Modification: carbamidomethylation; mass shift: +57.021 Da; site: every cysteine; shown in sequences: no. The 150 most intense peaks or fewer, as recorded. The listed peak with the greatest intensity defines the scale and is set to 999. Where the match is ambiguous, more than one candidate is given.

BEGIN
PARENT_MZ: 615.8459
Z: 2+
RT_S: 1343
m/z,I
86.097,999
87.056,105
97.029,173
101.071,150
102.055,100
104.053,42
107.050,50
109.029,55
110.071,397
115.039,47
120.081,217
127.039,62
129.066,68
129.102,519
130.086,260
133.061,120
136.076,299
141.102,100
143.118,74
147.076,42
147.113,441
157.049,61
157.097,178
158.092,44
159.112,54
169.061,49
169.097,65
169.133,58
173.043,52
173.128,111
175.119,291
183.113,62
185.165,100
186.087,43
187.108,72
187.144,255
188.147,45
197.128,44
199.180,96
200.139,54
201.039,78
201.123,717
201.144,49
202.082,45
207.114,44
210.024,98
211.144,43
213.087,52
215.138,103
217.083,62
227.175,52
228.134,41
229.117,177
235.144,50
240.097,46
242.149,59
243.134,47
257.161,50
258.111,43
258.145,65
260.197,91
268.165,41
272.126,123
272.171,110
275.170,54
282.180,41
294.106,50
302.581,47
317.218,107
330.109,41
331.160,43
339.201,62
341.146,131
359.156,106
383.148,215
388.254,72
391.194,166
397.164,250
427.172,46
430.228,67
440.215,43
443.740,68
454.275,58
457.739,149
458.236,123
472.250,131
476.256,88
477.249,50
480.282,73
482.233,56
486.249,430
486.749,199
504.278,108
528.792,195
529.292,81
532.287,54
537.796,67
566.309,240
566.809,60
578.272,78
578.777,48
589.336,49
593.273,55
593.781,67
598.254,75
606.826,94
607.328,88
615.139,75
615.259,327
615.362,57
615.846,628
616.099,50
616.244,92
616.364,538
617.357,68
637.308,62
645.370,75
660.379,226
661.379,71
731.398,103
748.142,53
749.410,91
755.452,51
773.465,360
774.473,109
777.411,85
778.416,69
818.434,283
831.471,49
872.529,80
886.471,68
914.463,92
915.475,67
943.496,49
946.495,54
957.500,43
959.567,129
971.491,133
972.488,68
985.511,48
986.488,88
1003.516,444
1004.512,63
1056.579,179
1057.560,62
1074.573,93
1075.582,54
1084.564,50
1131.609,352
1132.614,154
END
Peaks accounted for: no assignments
Interpretation: no confident match
Measured neutral mass: 1229.677 Da

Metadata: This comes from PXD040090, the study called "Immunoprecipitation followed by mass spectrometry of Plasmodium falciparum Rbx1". The sample material stems from Plasmodium falciparum 3D7. The sample: genotype: episomal PfRbx1-myc expression; treatment: Myc-Trap immunoprecipitation; extract: anti-Myc immunoprecipitate eluate. The enzyme used for digestion was trypsin. MS2 spectra: HCD, acquired on Q Exactive HF.